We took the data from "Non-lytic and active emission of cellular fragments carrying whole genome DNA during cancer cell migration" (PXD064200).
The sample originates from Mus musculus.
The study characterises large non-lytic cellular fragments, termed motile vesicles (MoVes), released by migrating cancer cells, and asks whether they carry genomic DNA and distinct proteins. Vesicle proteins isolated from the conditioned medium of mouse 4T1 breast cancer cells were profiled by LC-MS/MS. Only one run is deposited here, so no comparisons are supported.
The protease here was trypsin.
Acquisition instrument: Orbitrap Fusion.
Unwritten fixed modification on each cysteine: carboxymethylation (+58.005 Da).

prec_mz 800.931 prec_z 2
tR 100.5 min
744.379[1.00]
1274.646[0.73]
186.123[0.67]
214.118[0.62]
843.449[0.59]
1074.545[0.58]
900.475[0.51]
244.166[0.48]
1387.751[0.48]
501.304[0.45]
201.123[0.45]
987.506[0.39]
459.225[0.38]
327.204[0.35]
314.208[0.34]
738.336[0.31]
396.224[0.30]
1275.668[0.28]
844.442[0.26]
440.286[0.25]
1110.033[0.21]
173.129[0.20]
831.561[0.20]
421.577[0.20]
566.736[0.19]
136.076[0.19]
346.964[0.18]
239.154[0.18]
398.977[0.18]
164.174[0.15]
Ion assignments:
| m/z | ion |
|---|---|
| 501.304 | y5 |
| 843.449 | y8 |
| 900.475 | y9 |
| 987.506 | y10 |
| 1074.545 | y11 |
| 1274.646 | y13 |
| 1387.751 | y14 |
| 214.118 | b2 |
| 327.204 | b3 |
| 396.224 | b4-18 |
| 186.123 | a2 |
| 173.129 | internal LS-28 |
| 201.123 | internal LS |
| 314.208 | internal LSL |
Peptide call: NVLSLSSGIDNPGSLK
Match probability: 0.90
PTMs: none | Chemical formula: C68H117N19O25 | Calculated monoisotopic mass: 1599.8468 Da | Matched intensity: 59% | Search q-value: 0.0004 | From protein: Sodium- and chloride-dependent taurine transporter (Slc6a6, O35316) | Organism: Mus musculus